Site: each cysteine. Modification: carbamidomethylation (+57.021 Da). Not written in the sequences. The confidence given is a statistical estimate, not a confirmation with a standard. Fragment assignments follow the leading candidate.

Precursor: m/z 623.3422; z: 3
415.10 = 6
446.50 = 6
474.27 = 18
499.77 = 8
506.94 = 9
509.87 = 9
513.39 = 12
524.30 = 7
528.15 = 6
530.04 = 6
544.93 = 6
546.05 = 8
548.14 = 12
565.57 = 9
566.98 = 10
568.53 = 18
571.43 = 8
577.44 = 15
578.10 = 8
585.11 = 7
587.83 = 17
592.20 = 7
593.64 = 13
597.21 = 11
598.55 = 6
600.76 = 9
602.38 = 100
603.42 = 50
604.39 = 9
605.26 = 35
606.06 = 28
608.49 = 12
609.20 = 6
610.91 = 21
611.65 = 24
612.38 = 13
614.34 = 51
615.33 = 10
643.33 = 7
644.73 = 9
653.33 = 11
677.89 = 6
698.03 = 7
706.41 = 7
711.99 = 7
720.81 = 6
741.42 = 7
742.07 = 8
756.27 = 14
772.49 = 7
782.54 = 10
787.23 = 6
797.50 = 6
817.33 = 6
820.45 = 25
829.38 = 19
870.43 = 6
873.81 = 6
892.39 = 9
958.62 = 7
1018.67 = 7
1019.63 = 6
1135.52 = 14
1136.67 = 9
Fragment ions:
ion	m/z
y_4	474.27
y_6	602.38
y_8	829.38
y_9	958.62
y_11²⁺	578.10
y_14²⁺	756.27
y_15²⁺	820.45
b_10²⁺	577.44
b_13²⁺	698.03
b_14²⁺	741.42
b_10-H2O	1135.52
b_12-H2O²⁺	653.33
y_6+i	603.42
b_10-H2O+i	1136.67
Putative peptide: EVELKDPVENIGASLVR
Estimated confidence: 99%
Alternatives: nothing close
Modifications: none
Precursor error: -0.2 ppm
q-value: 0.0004
Protein: RuBisCO large subunit-binding protein subunit beta, chloroplastic (KP509_32G022500, A0A8T2QS04)
Protein's organism: Ceratopteris richardii

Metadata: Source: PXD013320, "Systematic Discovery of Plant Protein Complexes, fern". Derived from Ceratopteris richardii. The sample: run type: fraction series; material: frond extract; extract: native extract, size exclusion chromatography. The sample was digested using trypsin. The spectra were recorded on Orbitrap Fusion. Expect fragment mass errors of up to 0.5 m/z.